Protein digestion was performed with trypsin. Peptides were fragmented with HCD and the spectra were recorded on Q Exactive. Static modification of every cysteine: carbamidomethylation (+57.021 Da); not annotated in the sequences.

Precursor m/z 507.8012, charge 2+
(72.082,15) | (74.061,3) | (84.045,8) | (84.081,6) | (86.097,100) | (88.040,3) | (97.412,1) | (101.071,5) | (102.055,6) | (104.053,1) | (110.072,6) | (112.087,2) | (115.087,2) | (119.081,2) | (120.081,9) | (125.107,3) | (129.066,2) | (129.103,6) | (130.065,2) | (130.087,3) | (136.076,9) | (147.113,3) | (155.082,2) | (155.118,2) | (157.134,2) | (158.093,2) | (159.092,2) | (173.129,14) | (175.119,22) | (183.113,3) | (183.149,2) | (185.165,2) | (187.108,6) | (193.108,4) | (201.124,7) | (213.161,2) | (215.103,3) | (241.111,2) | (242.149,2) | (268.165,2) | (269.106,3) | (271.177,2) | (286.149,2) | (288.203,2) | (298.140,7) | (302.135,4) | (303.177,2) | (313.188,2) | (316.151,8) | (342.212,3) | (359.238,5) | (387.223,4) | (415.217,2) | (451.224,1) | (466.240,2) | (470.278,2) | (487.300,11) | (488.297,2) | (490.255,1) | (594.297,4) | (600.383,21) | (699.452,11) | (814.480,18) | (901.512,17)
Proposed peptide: TEALIQALR, confident
Modifications: none
Precursor mass error: +0.9 ppm
Cleavages seen: 6 of 8
Precursor neutral mass: 1013.588 Da
Ion assignments:
- 175.119: y1
- 288.203: y2
- 359.238: y3
- 487.300: y4
- 600.383: y5
- 302.135: b3
- 415.217: b4
- 158.093: y1-NH3
- 271.177: y2-NH3
- 342.212: y3-NH3
- 470.278: y4-NH3
- 74.061: a1
- 387.223: a4
- 242.149: internal IQ
- 313.188: internal IQA
- 84.045: imm(E-H2O)
- 86.097: imm(L/I)
- 101.071: imm(Q)
- 102.055: imm(E)
- 112.087: imm(R-NH3)